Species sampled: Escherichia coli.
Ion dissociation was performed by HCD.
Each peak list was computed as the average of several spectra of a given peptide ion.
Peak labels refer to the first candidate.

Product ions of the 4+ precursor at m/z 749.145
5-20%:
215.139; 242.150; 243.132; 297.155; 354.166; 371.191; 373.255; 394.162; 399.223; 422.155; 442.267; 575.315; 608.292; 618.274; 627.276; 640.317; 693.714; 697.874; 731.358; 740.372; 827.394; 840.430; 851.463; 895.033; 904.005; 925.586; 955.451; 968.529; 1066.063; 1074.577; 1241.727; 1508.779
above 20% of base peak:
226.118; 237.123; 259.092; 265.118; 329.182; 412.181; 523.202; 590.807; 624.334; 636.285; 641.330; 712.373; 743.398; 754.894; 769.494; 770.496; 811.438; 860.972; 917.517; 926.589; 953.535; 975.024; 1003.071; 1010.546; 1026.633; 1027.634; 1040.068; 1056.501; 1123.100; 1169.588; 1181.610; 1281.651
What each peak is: 215.139 (LT internal), 226.118 (PQ internal), 237.123 (a2), 243.132 (EL internal), 259.092 (EE internal), 265.118 (b2), 297.155 (PQA internal), 329.182 (NLT internal), 373.255 (y3), 394.162 (b3), 399.223 (ADLV internal), 412.181 (PQAD internal), 422.155 (YEE internal), 442.267 (INLT internal), 523.202 (b4), 575.315 (y5), 590.807 (y10^2+), 608.292 (a5), 618.274 (b5-H2O), 624.334 (PQADLV internal), 636.285 (b5), 641.330 (y11^2+), 697.874 (y12^2+), 712.373 (y6), 731.358 (b6-H2O), 754.894 (y13^2+), 811.438 (y14^2+), 840.430 (y7), 860.972 (y15^2+), 917.517 (y16^2+), 968.529 (y8), 975.024 (y17^2+), 1010.546 (y18^2+), 1066.063 (y19-NH3^2+), 1074.577 (y19^2+), 1123.100 (y20^2+), 1281.651 (y11), 1508.779 (y13)
Suggested sequence: TYEELIPQADLVINLTPDKQHSDVVR [secure]
Mods: none
Monoisotopic mass: 2992.5506 Da
Cleavages seen: 20 of 25
Protein: Ketol-acid reductoisomerase (NADP(+)) (ilvC, P05793)
Location: 91-116
Residues whose order the peaks leave open: T1-Y2, P17-D18, S22-D23, V24-R26